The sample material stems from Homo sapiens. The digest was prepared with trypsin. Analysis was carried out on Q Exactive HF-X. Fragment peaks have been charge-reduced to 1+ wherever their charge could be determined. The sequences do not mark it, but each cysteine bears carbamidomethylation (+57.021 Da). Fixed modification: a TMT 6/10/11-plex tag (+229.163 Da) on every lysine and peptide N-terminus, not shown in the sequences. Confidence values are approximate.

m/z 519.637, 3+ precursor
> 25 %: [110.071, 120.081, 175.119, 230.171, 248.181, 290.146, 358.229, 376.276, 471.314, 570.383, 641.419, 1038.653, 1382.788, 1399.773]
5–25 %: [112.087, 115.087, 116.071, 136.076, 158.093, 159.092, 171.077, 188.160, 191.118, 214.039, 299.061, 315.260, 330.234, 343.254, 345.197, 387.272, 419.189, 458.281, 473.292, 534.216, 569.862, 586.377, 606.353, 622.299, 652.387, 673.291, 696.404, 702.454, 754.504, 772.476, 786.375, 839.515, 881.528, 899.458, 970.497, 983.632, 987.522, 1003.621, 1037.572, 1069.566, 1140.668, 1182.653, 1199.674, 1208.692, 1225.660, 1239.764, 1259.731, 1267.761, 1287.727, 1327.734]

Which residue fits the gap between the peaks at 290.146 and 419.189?
The distance between the peaks is 129.043, which fits the residue mass of glutamate (E), 129.043.

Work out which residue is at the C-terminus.
Arginine [R].

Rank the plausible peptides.
QLVALLRDEDR (prob. 0.99)

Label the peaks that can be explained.
112.087 (imm R-NH3), 158.093 (y1-NH3), 175.119 (y1), 230.171 (intact tag), 290.146 (y2), 330.234 (a1), 358.229 (b1), 419.189 (y3), 471.314 (b2), 534.216 (y4), 569.862 (b8^2), 570.383 (b3), 641.419 (b4), 673.291 (y5-NH3), 754.504 (b5), 786.375 (y6-NH3), 899.458 (y7-NH3), 970.497 (y8-NH3), 987.522 (y8), 1069.566 (y9-NH3), 1182.653 (y10-NH3), 1199.674 (y10), 1239.764 (a9), 1267.761 (b9), 1382.788 (b10)

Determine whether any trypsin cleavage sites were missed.
1 in total, after R7.